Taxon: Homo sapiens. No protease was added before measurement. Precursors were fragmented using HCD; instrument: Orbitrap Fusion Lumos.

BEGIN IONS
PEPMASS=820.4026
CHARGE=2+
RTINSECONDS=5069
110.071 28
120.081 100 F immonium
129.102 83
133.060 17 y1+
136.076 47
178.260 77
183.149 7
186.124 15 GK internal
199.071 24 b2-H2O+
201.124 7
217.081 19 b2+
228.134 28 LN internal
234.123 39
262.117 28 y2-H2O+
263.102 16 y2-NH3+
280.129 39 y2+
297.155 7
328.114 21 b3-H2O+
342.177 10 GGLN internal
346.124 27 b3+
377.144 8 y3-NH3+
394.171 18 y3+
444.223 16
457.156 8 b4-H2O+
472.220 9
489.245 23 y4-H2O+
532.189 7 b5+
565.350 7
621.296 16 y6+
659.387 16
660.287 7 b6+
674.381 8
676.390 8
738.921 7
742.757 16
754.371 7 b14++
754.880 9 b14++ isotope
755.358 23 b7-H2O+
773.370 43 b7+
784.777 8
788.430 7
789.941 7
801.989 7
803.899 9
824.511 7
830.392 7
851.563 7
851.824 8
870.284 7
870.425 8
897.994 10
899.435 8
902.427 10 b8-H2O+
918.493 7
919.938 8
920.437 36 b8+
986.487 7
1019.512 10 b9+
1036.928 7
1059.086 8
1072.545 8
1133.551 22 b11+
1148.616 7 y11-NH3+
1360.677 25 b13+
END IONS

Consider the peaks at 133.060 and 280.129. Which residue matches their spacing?
The residue matching the gap of 147.069 is phenylalanine (F), residue mass 147.068.

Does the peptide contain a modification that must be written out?
Yes, it is modified: acetylation on the N-terminus.

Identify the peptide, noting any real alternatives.
- [+42.0106]-SSEEGKLFVGGLNFN 99%

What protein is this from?
RNA-binding protein 3 (RBM3, P98179), residues 2 to 16.